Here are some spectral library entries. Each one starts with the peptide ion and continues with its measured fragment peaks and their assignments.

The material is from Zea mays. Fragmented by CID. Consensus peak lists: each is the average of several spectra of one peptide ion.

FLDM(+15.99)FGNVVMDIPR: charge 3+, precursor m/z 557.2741
255.139 6 y2-NH3
272.166 5 y2
376.181 5 b3
385.248 14 y3
500.275 34 y4
523.213 10 b4
581.196 4
631.313 100 y5
642.286 5 a5
670.279 6 b5
680.260 7
727.301 5 b6
728.305 5
730.380 40 y6
777.343 5 b7-CH4SO
793.344 5
796.320 6
813.349 4 a7
823.332 3 b7-H2O
824.322 8 b7-NH3
829.445 4 y7
841.343 24 b7
876.411 5 b8-CH4SO
923.382 6 b8-NH3
940.412 16 b8
1039.482 2 b9
Estimated probability: 99%

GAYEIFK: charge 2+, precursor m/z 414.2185
265.116 10 internal YE-CO
292.124 18 b3
293.104 44 internal YE
294.176 40 y2
406.189 17 internal YEI
407.260 57 y3
461.267 13
517.236 3
518.287 29 y4-H2O
519.279 8 y4-NH3
529.342 4
536.298 83 y4
553.257 7 internal YEIF
574.344 16
603.329 14
687.430 30
699.361 100 y5
748.423 6
770.404 6 y6
808.450 16
Estimated probability: 99%

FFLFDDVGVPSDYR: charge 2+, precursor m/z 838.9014
267.143 13 a2
295.138 20 b2
338.176 9 y2
408.222 18 b3
491.206 6 internal LFDD
527.293 5
637.284 100 y5
691.822 5 y12++
692.325 7 y12++ isotope
736.351 14 y6
746.361 7
748.360 4
785.341 9 b6
793.372 64 y7
829.883 5 parent-H2O++
841.410 6
856.414 7 a7
884.403 10 b7
892.438 15 y8
923.416 2 b8-H2O
931.483 5
941.427 10 b8
1007.463 15 y9
1040.493 11 b9
1122.491 22 y10
1269.559 16 y11
1382.636 5 y12
1383.650 6 y12 isotope
Estimated probability: 99%

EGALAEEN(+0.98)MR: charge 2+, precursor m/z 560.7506
258.105 8 b3
306.154 32 y2
307.152 8 y2 isotope
325.180 11
353.178 7 b4-H2O
374.151 3
421.180 9 y3
427.227 2
432.194 2 y7++
442.223 3 b5
489.769 2
550.220 25 y4
553.301 2
571.264 3 b6
605.316 4
661.248 9 y5-H2O
679.261 67 y5
719.359 3
732.291 8 y6-H2O
733.274 1 y6-NH3
734.357 14
736.324 2
737.334 3
750.297 100 y6
807.367 11
833.425 13
863.380 36 y7
865.376 4
920.444 22
932.495 4
934.416 8 y8
991.440 6 y9
Estimated probability: 99%